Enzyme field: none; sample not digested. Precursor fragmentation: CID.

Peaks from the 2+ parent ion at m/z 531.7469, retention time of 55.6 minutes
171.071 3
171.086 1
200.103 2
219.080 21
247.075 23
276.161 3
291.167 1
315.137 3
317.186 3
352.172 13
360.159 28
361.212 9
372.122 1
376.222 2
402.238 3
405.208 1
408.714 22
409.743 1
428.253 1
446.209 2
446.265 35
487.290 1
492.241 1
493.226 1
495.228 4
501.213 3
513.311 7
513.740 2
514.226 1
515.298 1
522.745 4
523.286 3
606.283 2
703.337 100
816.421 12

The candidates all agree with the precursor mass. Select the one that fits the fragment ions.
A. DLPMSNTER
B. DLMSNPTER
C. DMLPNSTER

The answer is C. Matched b and y fragment ions: 2 for A, 4 for B and 9 for C.

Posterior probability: 99%
What each peak is:
219.080,a2
247.075,b2
352.172,y6(2+)
360.159,b3
405.208,y3
408.714,y7(2+)
492.241,y4
522.745,p-H2O(2+)
606.283,y5
703.337,y6
816.421,y7